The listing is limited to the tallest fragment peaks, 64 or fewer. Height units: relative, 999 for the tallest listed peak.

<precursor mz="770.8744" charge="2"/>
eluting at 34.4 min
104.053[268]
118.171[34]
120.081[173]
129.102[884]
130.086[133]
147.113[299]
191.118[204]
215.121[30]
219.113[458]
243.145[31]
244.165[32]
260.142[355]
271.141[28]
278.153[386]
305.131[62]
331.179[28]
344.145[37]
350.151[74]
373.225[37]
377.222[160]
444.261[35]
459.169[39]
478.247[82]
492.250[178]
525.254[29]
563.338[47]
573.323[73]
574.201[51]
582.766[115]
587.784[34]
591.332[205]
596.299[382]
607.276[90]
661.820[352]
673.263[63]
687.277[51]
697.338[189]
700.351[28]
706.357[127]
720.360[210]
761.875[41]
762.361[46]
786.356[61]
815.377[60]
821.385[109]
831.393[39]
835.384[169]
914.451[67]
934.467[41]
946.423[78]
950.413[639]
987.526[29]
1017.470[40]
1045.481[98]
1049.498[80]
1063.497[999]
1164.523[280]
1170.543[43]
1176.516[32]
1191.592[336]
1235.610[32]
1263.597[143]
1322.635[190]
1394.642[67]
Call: FAMKLDDLDDVMK
ID confidence: 0.99
Monoisotopic mass: 1539.7313 Da
Error: +1.9 ppm
Explained intensity: 90%
Bond coverage: 12 of 12
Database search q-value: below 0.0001
Neutral mass: 1539.734 Da
Stretches of unproven order: none
Marked peaks:
104.053[268] M immonium
118.171[34] n/a
120.081[173] F immonium
129.102[884] y1-H2O
130.086[133] y1-NH3
147.113[299] y1
191.118[204] a2
215.121[30] n/a
219.113[458] b2
243.145[31] n/a
244.165[32] n/a
260.142[355] y2-H2O
271.141[28] n/a
278.153[386] y2
305.131[62] n/a
331.179[28] int(AMK)
344.145[37] int(LDD)
350.151[74] b3
373.225[37] int(MKL)
377.222[160] y3
444.261[35] int(AMKL)
459.169[39] int(DDLD)
478.247[82] b4
492.250[178] y4
525.254[29] b9++
563.338[47] a5
573.323[73] b5-H2O
574.201[51] n/a
582.766[115] b10++
587.784[34] y10-NH3++
591.332[205] b5
596.299[382] y10++
607.276[90] y5
661.820[352] y11++
673.263[63] n/a
687.277[51] n/a
697.338[189] y12++
700.351[28] n/a
706.357[127] b6
720.360[210] y6
761.875[41] n/a
762.361[46] parent-NH3++
786.356[61] n/a
815.377[60] n/a
821.385[109] b7
831.393[39] n/a
835.384[169] y7
914.451[67] n/a
934.467[41] b8
946.423[78] n/a
950.413[639] y8
987.526[29] n/a
1017.470[40] n/a
1045.481[98] y9-H2O
1049.498[80] b9
1063.497[999] y9
1164.523[280] b10
1170.543[43] n/a
1176.516[32] n/a
1191.592[336] y10
1235.610[32] n/a
1263.597[143] b11
1322.635[190] y11
1394.642[67] b12

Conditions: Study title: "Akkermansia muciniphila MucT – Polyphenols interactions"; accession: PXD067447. The sample was taken from Akkermansia muciniphila ATCC BAA-835. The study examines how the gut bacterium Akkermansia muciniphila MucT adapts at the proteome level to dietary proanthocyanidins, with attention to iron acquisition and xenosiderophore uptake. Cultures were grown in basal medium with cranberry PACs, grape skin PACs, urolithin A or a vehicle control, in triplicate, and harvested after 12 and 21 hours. Experimental condition: strain: MucT (ATCC BAA-835); material: cells; medium: basal medium; treatment: vehicle control; time: 21 h. Protease for the digest: trypsin. The instrument in this experiment was Orbitrap Exploris 480; ions were fragmented by HCD.